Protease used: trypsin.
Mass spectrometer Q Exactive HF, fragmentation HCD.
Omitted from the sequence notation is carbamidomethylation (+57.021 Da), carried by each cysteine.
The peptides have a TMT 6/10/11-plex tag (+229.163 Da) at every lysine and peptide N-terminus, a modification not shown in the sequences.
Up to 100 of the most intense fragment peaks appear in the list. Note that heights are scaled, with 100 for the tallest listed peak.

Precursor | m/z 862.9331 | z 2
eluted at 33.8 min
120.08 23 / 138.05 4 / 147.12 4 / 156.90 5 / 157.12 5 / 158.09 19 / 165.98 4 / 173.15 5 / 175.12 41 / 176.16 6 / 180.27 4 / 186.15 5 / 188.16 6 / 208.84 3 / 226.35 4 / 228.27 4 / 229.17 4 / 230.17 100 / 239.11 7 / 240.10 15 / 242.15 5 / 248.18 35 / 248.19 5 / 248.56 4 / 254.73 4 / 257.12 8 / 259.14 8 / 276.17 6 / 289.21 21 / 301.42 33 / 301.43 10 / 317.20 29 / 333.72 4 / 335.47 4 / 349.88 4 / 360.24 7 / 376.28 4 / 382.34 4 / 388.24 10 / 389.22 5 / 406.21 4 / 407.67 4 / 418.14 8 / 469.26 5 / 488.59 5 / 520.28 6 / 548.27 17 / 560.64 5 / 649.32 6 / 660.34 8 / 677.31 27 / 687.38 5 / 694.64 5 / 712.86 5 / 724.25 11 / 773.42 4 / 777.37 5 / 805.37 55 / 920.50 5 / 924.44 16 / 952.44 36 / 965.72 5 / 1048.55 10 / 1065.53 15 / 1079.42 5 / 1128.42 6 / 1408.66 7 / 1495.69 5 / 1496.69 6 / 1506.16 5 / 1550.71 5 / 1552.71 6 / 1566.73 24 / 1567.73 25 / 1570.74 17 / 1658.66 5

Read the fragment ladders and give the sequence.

Precursor: m/z 862.9331; charge: 2+; neutral mass: 1723.852 Da.

Here is the y series, read from the C-terminus and starting from water plus a proton (19.018):
y1 175.12: +156.10 = R
y2 276.17: +101.05 = T
y? 660.34: +384.17 = an unread stretch
y? 773.42: +113.08 = L/I
y? 920.50: +147.08 = F
y? 1048.55: +128.05 = Q
y? 1408.66: +360.11 = an unread stretch
From the end of the y ladder to the whole peptide (MH+): 316.20 = S with the terminal +229.16

Stepping through the b ions from the N-terminus, beginning from a proton (1.007):
b1 317.20: +316.19 = S with the terminal +229.16
b2 388.24: +71.04 = A
b3 548.27: +160.03 = C(+57.02)
b4 677.31: +129.04 = E
b5 805.37: +128.06 = Q
b6 952.44: +147.07 = F
b7 1065.53: +113.09 = L/I

The steps fix SACEQFL[gap 384.17]TR, where a mass stands for residues that they leave open. Mass does not tell L from I, so L stands for either.

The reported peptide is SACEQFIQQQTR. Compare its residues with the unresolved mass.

384.17 Da is QQQ, whose residues add up to 384.176.
The peptide's calculated mass is 1723.851 Da.

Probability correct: 0.99
Ion assignments:
imm. F	120.08
y(1)-NH3	158.09
y(1)	175.12
tag ion	230.17
int. IQ	242.15
int. QQ	257.12
y(2)-NH3	259.14
y(2)	276.17
a(1)	289.21
b(1)	317.20
a(2)	360.24
b(2)	388.24
int. QFI	389.22
int. CEQ	418.14
a(3)	520.28
b(3)	548.27
a(4)	649.32
y(5)	660.34
b(4)	677.31
y(6)	773.42
a(5)	777.37
b(5)	805.37
y(7)	920.50
a(6)	924.44
b(6)	952.44
y(8)	1048.55
b(7)	1065.53
y(11)	1408.66